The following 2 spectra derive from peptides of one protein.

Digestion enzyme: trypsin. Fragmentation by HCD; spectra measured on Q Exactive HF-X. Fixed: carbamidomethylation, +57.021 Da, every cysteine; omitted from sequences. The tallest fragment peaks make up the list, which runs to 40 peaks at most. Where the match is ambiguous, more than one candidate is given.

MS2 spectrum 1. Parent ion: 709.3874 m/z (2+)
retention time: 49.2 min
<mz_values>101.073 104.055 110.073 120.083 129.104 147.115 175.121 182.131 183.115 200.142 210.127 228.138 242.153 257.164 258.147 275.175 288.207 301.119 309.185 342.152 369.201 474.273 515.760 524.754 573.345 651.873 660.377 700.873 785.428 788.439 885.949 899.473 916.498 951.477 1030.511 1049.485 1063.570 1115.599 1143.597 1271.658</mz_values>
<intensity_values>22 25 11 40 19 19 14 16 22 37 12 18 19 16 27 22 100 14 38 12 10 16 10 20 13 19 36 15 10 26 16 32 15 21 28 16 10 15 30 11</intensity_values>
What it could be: {"DRETGLLNMIQK": "very high, 99%"}
Annotation: {"101.073": "imm(Q)", "104.055": "imm(M)", "129.104": "y1-H2O", "147.115": "y1", "257.164": "y2-H2O", "258.147": "y2-NH3", "275.175": "y2", "515.760": "b9(2+)", "651.873": "y11(2+)", "700.873": "precursor-NH3(2+)", "785.428": "b7", "899.473": "b8", "1030.511": "b9", "1115.599": "a10", "1143.597": "b10", "1271.658": "b11"}
Probably mixed in: QVMLVDHNEFQQSVADIR (3+, m/z 710.36): y1 175.121, b2 228.138, y2 288.207, y4 474.273, y5 573.345, y6 660.377, y7 788.439, y8 916.498, y9 1063.570

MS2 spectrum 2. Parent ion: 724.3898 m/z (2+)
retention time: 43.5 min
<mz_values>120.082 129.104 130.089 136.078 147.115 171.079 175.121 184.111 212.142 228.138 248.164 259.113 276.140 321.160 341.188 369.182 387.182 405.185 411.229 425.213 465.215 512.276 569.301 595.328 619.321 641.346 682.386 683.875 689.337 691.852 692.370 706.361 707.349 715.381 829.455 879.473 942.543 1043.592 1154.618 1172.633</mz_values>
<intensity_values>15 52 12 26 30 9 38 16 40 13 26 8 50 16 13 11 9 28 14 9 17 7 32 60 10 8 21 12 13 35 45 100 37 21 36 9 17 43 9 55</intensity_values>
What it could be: {"M[Oxidation]KETLFLGTYTK": "very high, 99%"}
Annotation: {"120.082": "imm(F)", "129.104": "y1-H2O", "130.089": "y1-NH3", "136.078": "imm(Y)", "147.115": "y1", "212.142": "b2-CH4SO", "248.164": "y2", "259.113": "b2-NH3", "276.140": "b2", "341.188": "b3-CH4SO", "405.185": "b3", "411.229": "y3", "512.276": "y4", "569.301": "y5", "619.321": "b5", "682.386": "y6", "715.381": "precursor-H2O(2+)", "829.455": "y7", "879.473": "b7", "942.543": "y8", "1043.592": "y9", "1154.618": "y10-H2O", "1172.633": "y10"}

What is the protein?
Lactonase family protein (RAK27_01420, A0AAW9JP01, Carnobacterium maltaromaticum).

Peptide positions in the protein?
MKETLFLGTYTK (1-12), DRETGLLNMIQK (320-331).

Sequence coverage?
The sequence coverage is 24 of 343 residues, equal to 7%.